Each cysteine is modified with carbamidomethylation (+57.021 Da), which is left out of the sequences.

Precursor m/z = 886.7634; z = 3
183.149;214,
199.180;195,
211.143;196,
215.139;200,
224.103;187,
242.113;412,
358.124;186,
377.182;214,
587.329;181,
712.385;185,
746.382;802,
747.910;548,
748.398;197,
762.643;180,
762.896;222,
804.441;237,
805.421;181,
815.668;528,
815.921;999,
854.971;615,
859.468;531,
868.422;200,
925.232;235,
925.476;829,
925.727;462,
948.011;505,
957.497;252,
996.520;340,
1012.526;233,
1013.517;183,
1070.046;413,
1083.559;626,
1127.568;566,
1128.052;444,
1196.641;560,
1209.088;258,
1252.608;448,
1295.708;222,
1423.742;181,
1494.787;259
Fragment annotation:
* 215.139 = internal-TI
* 224.103 = b3-H2O
* 242.113 = b3
* 712.385 = y14++
* 746.382 = y8
* 747.910 = y15++
* 804.441 = y16++
* 854.971 = y17++
* 859.468 = y9
* 948.011 = y18++
* 996.520 = y10
* 1012.526 = y19++
* 1070.046 = y20++
* 1083.559 = y11
* 1127.568 = y21++
* 1196.641 = y12
* 1209.088 = y22++
* 1252.608 = y23++
* 1295.708 = y13
* 1423.742 = y14
* 1494.787 = y15
Candidate: GPSYDDEWTIAQVLSHLGSGAEIGR, 99%
Modified residues: none
Molecular formula: C116H176N32O40
Calculated monoisotopic mass: 2657.2722 Da
Mass error: -1.4 ppm
Order not fixed by the main ion series: G1-P2, G18-R25

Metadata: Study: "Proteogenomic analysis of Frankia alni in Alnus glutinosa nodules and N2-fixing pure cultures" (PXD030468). Origin (species): Frankia alni. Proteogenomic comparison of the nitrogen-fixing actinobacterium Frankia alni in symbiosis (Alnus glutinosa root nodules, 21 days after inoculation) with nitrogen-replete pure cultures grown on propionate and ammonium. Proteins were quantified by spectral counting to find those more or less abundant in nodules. Sample details: strain: ACN14a. The digesting enzyme was trypsin. The measurements were made on Q Exactive HF.